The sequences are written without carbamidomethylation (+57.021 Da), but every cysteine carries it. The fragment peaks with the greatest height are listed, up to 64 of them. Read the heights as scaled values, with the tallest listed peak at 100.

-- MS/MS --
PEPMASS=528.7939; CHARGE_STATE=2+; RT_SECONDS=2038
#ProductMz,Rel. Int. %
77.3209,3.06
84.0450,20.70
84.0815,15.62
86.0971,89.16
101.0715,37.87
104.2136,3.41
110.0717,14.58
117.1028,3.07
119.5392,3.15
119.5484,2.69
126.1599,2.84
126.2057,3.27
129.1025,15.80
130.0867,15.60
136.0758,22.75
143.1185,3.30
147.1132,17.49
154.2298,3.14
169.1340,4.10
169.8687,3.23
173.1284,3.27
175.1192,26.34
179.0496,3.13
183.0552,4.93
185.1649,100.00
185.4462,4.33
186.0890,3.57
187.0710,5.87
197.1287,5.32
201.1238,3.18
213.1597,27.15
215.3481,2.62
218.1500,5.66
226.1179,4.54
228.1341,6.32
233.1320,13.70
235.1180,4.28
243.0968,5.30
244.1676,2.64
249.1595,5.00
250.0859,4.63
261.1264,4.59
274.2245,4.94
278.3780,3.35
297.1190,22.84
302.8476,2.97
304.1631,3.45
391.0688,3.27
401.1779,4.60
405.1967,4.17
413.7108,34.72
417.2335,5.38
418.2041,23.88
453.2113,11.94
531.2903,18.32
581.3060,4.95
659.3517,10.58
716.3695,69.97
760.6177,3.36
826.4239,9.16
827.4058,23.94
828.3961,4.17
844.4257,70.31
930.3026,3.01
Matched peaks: 175.1192 (y1 +R) | 304.1631 (y2 +E) | 418.2041 (y3 +N) | 531.2903 (y4 +L) | 659.3517 (y5 +Q) | 716.3695 (y6 +G) | 844.4257 (y7 +Q) | 213.1597 (b2 +LV) | 401.1779 (y3-NH3) | 826.4239 (y7-H2O) | 827.4058 (y7-NH3) | 413.7108 (y7-H2O++) | 185.1649 (a2) | 186.0890 (internal-QG) | 228.1341 (internal-VQ) | 84.0450 (immonium E-H2O) | 86.0971 (immonium L/I) | 101.0715 (immonium Q)
Proposed peptides: {"LVQGQLNER": "secure"}
Modifications: none
Elemental formula: C44H77N15O15
Theoretical neutral mass: 1055.5724 Da
Matched intensity: 66%
Bonds covered: 7 of 8
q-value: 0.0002
Protein match: LD07988p (Dmel\CG8578, Q9VXN3)
Precursor neutral mass: 1055.573 Da

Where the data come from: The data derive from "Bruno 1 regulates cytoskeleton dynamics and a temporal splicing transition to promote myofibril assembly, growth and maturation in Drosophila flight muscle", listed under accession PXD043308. The sample originates from Drosophila melanogaster. Peptides were produced with trypsin as the protease. Fragmentation by HCD; spectra measured on Q Exactive HF.